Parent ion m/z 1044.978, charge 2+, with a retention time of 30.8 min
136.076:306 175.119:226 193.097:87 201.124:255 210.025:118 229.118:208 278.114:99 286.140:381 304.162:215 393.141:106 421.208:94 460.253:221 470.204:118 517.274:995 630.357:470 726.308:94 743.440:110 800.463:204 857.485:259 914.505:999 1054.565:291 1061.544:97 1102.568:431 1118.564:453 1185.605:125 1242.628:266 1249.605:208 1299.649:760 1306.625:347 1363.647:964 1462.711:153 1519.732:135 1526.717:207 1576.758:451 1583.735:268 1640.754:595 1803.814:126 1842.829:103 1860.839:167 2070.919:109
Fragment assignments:
- y3 +GAM, 278.114
- y7, 726.308
- y15, 1583.735
- y16 +G, 1640.754
- y17 +Y, 1803.814
- y18 +G, 1860.839
- b2 +DI, 229.118
- b3 +G, 286.140
- b13, 1363.647
- y18-H2O, 1842.829
- a2, 201.124
- Imm-Y, 136.076
Likeliest peptide: DIGYGAMPLMGTRDIGYGAM
Posterior probability: 60%

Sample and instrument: Sample organism: Acanthamoeba castellanii str. Neff. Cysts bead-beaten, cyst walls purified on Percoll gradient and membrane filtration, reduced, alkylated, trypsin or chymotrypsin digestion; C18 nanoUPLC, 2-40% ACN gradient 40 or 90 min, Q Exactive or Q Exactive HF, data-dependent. Conditions of this sample: strain: Neff; material: purified mature cyst walls. Digestion enzyme: trypsin.